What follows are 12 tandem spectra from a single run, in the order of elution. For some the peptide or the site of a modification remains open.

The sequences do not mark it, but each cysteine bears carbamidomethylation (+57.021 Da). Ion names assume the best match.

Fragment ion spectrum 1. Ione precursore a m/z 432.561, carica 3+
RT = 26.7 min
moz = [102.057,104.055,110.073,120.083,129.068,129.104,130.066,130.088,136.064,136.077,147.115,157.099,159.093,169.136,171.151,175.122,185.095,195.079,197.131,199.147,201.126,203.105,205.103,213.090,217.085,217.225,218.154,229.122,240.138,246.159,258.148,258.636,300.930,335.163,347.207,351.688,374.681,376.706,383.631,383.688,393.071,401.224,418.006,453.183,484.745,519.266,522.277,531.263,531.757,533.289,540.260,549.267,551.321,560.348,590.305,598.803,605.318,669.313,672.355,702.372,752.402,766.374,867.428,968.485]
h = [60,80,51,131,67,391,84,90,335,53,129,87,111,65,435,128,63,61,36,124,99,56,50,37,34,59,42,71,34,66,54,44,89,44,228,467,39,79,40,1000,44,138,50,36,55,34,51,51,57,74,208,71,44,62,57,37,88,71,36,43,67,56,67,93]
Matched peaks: 147.115: y1, 551.321: y4, 752.402: y6, 376.706: y6^2, 867.428: y7, 968.485: y8, 484.745: y8^2, 549.267: y9^2, 598.803: y10^2, 199.147: b2, 129.104: y1-18, 130.088: y1-17, 258.148: y2-18, 540.260: y9-18^2, 171.151: a2, 519.266: internal NFKE, 102.057: imm. E, 120.083: imm. F
What it could be: {"VVETDSNFKEK": "99%"}
Molecular formula: C56H90N14O21 | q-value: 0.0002 | Protein's organism: Carnobacterium maltaromaticum

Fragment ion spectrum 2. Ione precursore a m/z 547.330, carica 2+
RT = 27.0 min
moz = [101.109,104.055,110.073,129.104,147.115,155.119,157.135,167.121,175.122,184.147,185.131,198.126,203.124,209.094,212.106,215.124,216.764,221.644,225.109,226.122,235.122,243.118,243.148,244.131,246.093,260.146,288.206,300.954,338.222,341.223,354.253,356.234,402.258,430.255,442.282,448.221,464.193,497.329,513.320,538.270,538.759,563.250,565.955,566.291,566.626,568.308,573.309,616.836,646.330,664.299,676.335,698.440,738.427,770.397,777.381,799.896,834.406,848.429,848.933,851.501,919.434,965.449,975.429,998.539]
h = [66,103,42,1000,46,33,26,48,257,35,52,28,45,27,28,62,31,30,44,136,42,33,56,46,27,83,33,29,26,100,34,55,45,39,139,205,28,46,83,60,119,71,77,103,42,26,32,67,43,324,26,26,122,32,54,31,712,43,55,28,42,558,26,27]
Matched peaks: 147.115: y1, 341.223: y3, 738.427: y7, 851.501: y8, 243.148: b2, 356.234: b3, 129.104: y1-18, 226.122: b2-17, 338.222: b3-18, 101.109: imm. K
What it could be: {"NKLPQATPPK": "90%"}
Molecular formula: C49H84N14O14 | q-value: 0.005 | Protein's organism: Carnobacterium maltaromaticum

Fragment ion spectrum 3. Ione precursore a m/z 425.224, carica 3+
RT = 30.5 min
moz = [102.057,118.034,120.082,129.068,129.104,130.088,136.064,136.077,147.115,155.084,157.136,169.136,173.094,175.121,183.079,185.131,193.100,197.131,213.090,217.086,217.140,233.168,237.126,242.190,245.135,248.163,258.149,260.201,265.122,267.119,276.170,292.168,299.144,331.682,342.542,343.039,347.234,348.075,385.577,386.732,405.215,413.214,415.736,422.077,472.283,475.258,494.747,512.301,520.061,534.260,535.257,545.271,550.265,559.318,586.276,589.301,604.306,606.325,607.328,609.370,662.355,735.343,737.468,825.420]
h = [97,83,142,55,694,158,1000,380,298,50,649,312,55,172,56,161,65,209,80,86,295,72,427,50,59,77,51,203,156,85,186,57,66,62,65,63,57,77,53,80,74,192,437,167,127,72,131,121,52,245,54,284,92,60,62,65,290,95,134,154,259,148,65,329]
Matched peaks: 175.121: y1, 276.170: y2, 405.215: y3, 534.260: y4, 662.355: y5, 331.682: y5^2, 825.420: y6, 413.214: y6^2, 494.747: y7^2, 545.271: y8^2, 185.131: b2, 157.136: a2, 102.057: imm. E, 136.077: imm. Y
What it could be: {"ALTYYKEETR": "99%"}
Molecular formula: C57H88N14O19 | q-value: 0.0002 | Protein's organism: Carnobacterium maltaromaticum

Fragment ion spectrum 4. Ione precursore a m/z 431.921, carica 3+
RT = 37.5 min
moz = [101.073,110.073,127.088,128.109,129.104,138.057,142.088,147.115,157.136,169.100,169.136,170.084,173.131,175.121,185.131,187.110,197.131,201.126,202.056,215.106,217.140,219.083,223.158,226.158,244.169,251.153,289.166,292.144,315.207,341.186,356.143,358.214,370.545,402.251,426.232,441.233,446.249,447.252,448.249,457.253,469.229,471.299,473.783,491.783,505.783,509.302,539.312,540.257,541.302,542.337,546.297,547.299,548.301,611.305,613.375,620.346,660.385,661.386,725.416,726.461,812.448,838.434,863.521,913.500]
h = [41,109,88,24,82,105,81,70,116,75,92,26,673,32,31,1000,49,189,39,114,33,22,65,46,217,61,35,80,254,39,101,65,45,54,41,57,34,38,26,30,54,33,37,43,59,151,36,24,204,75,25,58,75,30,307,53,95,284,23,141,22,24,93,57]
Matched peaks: 175.121: y1, 539.312: y4, 725.416: y6, 812.448: y7, 913.500: y8, 457.253: y8^2, 370.545: y10^3, 185.131: b2, 448.249: y8-18^2, 157.136: a2, 110.073: imm. H
What it could be: {"AIPVTSSVINHR": "90%"}
Molecular formula: C56H96N18O17 | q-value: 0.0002 | Protein's organism: Carnobacterium maltaromaticum
Looks chimeric with: DVAM[Oxidation]HIAAINPK (3+, m/z 432.57): 147.115: y1, 215.106: b2, 244.169: y2, 358.214: y3, 471.299: y4, 542.337: y5, 613.375: y6, 726.461: y7, 863.521: y8

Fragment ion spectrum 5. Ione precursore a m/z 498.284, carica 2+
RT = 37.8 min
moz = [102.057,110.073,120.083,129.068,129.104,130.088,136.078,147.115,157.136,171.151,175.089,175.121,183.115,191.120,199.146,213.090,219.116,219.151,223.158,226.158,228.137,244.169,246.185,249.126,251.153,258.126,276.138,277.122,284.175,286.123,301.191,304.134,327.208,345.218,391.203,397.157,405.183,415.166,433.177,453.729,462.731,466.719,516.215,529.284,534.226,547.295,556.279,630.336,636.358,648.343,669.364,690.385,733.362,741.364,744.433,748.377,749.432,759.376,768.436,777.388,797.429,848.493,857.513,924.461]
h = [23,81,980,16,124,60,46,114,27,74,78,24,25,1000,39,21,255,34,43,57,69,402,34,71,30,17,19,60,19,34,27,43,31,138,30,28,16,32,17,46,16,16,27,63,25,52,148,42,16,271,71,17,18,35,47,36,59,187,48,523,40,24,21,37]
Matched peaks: 147.115: y1, 244.169: y2, 797.429: y6, 199.146: b2, 130.088: y1-17, 171.151: a2, 136.078: imm. Y
What it could be: {"VVYQVYPK": "70%"}

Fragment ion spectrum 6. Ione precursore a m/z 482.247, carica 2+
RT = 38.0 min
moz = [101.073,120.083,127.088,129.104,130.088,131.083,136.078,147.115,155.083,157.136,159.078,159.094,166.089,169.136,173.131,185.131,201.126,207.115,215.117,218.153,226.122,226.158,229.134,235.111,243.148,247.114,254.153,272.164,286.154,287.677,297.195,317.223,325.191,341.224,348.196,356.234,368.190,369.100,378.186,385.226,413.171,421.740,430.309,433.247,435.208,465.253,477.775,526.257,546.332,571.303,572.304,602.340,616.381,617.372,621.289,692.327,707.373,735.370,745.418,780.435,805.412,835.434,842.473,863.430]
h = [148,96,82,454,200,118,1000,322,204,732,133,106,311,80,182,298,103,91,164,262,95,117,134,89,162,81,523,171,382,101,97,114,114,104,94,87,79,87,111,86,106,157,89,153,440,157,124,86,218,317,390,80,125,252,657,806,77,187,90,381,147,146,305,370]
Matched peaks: 147.115: y1, 218.153: y2, 378.186: y3, 435.208: y4, 621.289: y5, 692.327: y6, 805.412: y7, 159.078: b2, 272.164: b3, 129.104: y1-18, 130.088: y1-17, 201.126: y2-17, 254.153: b3-18, 325.191: b4-18, 131.083: a2, 159.094: imm. W
What it could be: {"ASIAWGCAK": "99%"}
Molecular formula: C42H66N12O12S | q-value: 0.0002 | Protein's organism: Carnobacterium maltaromaticum
Looks chimeric with: VM[Oxidation]NKLPEADIVAK (3+, m/z 481.94): 247.114: b2, 317.223: y3, 430.309: y4, 602.340: b5, 745.418: y7, 842.473: y8

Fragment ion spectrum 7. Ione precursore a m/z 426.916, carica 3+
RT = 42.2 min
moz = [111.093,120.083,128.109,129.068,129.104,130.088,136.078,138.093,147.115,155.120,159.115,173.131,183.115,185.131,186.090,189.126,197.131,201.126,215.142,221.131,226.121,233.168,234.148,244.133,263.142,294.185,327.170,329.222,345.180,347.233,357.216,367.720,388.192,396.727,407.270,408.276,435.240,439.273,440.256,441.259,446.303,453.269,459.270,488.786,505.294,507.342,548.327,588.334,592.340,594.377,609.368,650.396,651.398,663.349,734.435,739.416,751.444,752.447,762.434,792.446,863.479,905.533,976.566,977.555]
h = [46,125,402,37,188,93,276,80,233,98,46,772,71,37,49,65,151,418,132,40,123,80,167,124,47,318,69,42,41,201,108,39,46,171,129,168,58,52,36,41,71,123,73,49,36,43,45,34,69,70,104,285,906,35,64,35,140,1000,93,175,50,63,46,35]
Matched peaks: 189.126: y2, 792.446: b8, 396.727: b8^2, 905.533: b9, 453.269: b9^2, 976.566: b10, 488.786: b10^2, 183.115: b2-17
What it could be: {"AKAHLEAAIANLG": "90%"}
Molecular formula: C56H95N17O17 | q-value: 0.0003 | Protein's organism: Carnobacterium maltaromaticum

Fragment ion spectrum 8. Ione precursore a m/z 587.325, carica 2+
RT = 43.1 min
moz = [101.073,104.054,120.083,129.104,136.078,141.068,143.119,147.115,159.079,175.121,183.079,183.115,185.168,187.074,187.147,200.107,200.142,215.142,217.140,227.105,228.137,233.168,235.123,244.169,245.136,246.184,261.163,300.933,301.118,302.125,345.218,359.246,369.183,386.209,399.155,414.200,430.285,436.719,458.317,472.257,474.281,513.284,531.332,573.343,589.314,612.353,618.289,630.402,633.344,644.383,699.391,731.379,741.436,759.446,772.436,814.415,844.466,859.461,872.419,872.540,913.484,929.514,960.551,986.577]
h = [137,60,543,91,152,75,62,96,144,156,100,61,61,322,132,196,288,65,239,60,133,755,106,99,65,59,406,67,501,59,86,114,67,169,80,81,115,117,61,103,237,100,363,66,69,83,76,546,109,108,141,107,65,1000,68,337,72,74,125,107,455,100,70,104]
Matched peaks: 147.115: y1, 244.169: y2, 472.257: y4, 699.391: y6, 814.415: y7, 913.484: y8, 261.163: b2, 129.104: y1-18, 233.168: a2, 120.083: imm. F
What it could be: {"FLVDNINNPK": "95%"}
Molecular formula: C53H84N14O16 | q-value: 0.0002 | Protein's organism: Carnobacterium maltaromaticum
Looks chimeric with: GENIEVTAAIR (2+, m/z 586.83): 175.121: y1, 187.074: b2, 301.118: b3, 359.246: y3, 430.285: y4, 531.332: y5, 630.402: y6, 759.446: y7, 986.577: y9

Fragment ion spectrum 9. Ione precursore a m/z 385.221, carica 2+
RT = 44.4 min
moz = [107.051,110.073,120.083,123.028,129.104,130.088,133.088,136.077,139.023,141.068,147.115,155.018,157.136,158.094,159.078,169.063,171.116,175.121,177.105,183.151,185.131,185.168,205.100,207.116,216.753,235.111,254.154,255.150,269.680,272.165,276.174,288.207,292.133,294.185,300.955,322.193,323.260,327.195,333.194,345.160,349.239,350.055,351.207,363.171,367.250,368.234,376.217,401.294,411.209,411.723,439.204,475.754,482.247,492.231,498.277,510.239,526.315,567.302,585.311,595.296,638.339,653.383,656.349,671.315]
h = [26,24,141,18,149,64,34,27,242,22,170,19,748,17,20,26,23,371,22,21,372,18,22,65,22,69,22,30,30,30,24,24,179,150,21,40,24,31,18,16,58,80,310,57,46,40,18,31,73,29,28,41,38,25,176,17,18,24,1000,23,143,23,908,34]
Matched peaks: 147.115: y1, 294.185: y2, 351.207: y3, 498.277: y4, 585.311: y5, 656.349: y6, 185.131: b2, 272.165: b3, 129.104: y1-18, 130.088: y1-17, 276.174: y2-18, 333.194: y3-18, 567.302: y5-18, 638.339: y6-18, 254.154: b3-18, 157.136: a2, 376.217: precursor-18^2, 141.068: internal AS-18, 159.078: internal AS, 177.105: internal FG-28, 205.100: internal FG, 207.116: internal SF-28, 235.111: internal SF, 292.133: internal SFG, 363.171: internal ASFG, 439.204: internal SFGF, 120.083: imm. F
What it could be: {"LASFGFK": "99%"}
Molecular formula: C38H56N8O9 | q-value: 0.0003 | Protein's organism: Carnobacterium maltaromaticum

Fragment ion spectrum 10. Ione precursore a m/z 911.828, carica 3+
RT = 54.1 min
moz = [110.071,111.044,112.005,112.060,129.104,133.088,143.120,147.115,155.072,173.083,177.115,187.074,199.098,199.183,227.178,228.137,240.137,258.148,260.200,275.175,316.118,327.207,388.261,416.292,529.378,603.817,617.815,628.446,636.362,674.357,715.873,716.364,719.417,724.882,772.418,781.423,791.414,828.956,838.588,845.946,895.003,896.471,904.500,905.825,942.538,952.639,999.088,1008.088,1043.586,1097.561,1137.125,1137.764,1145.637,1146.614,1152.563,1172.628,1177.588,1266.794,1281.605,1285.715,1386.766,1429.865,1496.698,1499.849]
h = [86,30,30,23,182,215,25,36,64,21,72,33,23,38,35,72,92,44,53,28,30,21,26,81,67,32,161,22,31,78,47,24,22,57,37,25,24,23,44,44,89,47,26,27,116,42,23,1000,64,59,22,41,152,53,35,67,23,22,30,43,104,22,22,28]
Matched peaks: 147.115: y1, 275.175: y2, 388.261: y3, 942.538: y8, 1043.586: y9, 1172.628: y10, 1285.715: y11, 1386.766: y12, 1499.849: y13, 1145.637: y20^2, 187.074: b2, 316.118: b3, 1097.561: b10, 617.815: b11^2, 674.357: b12^2, 724.882: b13^2, 781.423: b14^2, 845.946: b15^2, 896.471: b16^2, 129.104: y1-18, 258.148: y2-17, 1137.125: y20-17^2, 715.873: b13-18^2, 716.364: b13-17^2, 772.418: b14-18^2, 905.825: precursor-18^3, 110.071: imm. H
What it could be: {"ADEKPENSLLHITIETPEQSLLQK": "99%"}
Molecular formula: C119H197N31O42 | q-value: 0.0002 | Protein's organism: Carnobacterium maltaromaticum
Looks chimeric with: INVNTECQEVFAAATR (2+, m/z 911.95): 228.137: b2, 327.207: b3, 1152.563: y10, 1281.605: y11, 1496.698: y13

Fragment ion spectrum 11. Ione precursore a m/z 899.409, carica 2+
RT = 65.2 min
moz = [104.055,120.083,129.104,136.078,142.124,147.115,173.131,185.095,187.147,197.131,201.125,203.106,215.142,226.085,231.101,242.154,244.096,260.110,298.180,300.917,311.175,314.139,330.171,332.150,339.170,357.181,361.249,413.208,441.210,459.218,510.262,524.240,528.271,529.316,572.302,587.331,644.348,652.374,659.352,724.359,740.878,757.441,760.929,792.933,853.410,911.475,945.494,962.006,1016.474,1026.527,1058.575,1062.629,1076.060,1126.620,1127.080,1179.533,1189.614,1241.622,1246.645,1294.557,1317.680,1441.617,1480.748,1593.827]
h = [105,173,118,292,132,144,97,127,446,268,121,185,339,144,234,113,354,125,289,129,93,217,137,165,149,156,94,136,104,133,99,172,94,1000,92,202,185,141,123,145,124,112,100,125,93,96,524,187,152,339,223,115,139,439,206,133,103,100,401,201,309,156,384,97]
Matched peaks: 147.115: y1, 524.240: y4, 724.359: y6, 853.410: y7, 1016.474: y8, 1179.533: y9, 1294.557: y10, 1441.617: y11, 244.096: b2, 357.181: b3, 129.104: y1-18, 226.085: b2-18, 339.170: b3-18, 120.083: imm. F, 136.078: imm. Y
What it could be: {"ENLFDYYESIFDDK": "99%"}
Molecular formula: C83H112N16O29 | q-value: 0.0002 | Protein's organism: Carnobacterium maltaromaticum
Looks chimeric with: LTTETVETDLIYAGMIGMIDPERK (3+, m/z 899.47): 215.142: b2, 529.316: y4, 644.348: y5, 945.494: y8, 1058.575: y9, 1189.614: y10, 1246.645: y11, 1317.680: y12, 1480.748: y13, 1593.827: y14

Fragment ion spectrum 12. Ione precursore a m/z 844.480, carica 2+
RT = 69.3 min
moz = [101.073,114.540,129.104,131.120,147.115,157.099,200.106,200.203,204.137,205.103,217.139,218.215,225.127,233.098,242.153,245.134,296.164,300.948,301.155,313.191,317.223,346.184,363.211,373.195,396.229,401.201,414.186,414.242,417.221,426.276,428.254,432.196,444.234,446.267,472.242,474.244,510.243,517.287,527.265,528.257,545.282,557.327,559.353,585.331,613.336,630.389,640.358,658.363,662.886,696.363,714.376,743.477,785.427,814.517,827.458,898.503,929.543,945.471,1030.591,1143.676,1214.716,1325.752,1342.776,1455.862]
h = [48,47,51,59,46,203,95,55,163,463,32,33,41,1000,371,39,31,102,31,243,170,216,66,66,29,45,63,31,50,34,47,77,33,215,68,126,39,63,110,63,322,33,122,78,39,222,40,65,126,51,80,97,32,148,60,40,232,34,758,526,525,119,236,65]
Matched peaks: 147.115: y1, 204.137: y2, 317.223: y3, 446.267: y4, 559.353: y5, 630.389: y6, 743.477: y7, 814.517: y8, 929.543: y9, 1030.591: y10, 1143.676: y11, 1214.716: y12, 1342.776: y13, 1455.862: y14, 233.098: b2, 346.184: b3, 474.244: b4, 545.282: b5, 658.363: b6, 129.104: y1-18, 428.254: y4-18, 1325.752: y13-17, 662.886: y13-18^2, 528.257: b5-17, 640.358: b6-18, 205.103: a2, 517.287: a5, 200.106: internal QA, 217.139: internal MI-28, 242.153: internal IQ, 245.134: internal MI, 313.191: internal IQA, 373.195: internal MIQ, 414.242: internal QAIT, 426.276: internal IQAI, 444.234: internal MIQA, 101.073: imm. Q
What it could be: {"TMIQAITDALALELGK": "99%"}
Molecular formula: C74H130N18O24S | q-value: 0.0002 | Protein's organism: Carnobacterium maltaromaticum

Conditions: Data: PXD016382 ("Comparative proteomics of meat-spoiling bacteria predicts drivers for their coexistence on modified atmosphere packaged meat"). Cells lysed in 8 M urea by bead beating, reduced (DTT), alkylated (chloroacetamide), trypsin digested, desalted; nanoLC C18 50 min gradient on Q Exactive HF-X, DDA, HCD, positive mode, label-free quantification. Protease for the digest: trypsin. Acquired on Q Exactive HF-X with HCD.